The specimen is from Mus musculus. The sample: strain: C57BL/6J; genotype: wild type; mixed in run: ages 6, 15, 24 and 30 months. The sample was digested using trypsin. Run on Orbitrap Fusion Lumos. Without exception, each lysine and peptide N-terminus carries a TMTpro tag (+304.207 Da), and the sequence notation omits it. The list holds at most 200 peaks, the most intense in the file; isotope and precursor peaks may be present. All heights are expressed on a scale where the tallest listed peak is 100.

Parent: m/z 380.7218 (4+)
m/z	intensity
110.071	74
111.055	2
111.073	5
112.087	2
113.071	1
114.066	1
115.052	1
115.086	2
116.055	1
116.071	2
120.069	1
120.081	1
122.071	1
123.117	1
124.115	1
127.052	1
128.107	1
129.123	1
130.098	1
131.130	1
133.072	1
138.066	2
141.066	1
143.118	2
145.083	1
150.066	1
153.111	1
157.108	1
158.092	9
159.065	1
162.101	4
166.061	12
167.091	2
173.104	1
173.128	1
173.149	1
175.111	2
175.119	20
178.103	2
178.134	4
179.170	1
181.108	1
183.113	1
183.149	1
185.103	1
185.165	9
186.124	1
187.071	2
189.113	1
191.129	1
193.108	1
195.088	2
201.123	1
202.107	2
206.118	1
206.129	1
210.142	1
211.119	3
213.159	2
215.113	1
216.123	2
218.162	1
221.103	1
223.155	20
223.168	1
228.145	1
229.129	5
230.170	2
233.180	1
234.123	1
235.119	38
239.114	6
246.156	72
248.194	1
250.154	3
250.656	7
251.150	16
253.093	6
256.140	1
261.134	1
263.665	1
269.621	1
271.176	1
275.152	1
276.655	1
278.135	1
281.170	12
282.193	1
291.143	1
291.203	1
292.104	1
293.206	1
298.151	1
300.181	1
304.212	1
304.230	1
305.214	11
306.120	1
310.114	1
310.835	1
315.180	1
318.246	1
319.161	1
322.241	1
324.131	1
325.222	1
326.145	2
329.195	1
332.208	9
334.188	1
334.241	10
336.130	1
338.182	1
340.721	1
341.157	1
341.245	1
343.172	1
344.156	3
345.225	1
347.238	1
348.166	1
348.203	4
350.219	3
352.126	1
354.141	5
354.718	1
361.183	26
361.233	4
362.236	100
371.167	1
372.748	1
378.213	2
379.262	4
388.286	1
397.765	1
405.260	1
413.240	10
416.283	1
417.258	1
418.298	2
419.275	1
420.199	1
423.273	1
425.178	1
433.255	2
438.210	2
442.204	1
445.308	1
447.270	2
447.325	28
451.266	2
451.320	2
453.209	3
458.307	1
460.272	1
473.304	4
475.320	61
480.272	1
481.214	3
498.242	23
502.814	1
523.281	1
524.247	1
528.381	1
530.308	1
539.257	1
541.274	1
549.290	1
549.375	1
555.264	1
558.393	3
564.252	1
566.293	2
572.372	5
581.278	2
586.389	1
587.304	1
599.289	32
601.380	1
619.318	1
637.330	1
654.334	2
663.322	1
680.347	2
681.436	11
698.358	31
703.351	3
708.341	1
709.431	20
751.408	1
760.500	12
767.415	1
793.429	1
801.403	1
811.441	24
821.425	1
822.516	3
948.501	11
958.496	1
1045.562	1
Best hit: GIPHLVTHDAR
Match probability: 99%
Mods: only the fixed ones | Theoretical neutral mass: 1518.8592 Da | Cleavages seen: 10 of 10 | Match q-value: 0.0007 | Measured neutral mass: 1518.858 Da | Residues whose order the peaks leave open: none
Assigned peaks:
* 175.119 = y1
* 246.156 = y2
* 361.183 = y3
* 498.242 = y4
* 599.289 = y5
* 698.358 = y6
* 811.441 = y7
* 948.501 = y8
* 1045.562 = y9
* 523.281 = y9++
* 362.236 = b1
* 475.320 = b2
* 572.372 = b3
* 709.431 = b4
* 822.516 = b5
* 157.108 = y1-H2O
* 158.092 = y1-NH3
* 228.145 = y2-H2O
* 229.129 = y2-NH3
* 343.172 = y3-H2O
* 344.156 = y3-NH3
* 481.214 = y4-NH3
* 581.278 = y5-H2O
* 291.143 = y5-H2O++
* 680.347 = y6-H2O
* 793.429 = y7-H2O
* 502.814 = b7-H2O++
* 334.241 = a1
* 447.325 = a2
* 681.436 = a4
* 173.128 = internal-VT-CO
* 183.113 = internal-VT-H2O
* 185.165 = internal-LV-CO
* 187.071 = internal-DA
* 201.123 = internal-VT
* 211.119 = internal-TH-CO
* 213.159 = internal-LV
* 221.103 = internal-TH-H2O
* 223.155 = internal-HL-CO
* 235.119 = internal-PH
* 239.114 = internal-TH
* 251.150 = internal-HL
* 253.093 = internal-HD
* 324.131 = internal-HDA
* 336.130 = internal-THD-H2O
* 338.182 = internal-VTH
* 348.203 = internal-IPH
* 350.219 = internal-HLV
* 354.141 = internal-THD
* 425.178 = internal-THDA
* 447.270 = internal-PHLV
* 451.266 = internal-HLVT
* 453.209 = internal-VTHD
* 110.071 = imm(H)
* 112.087 = imm(R-NH3)
* 305.214 = whole tag
* 111.073 = imm(H) isotope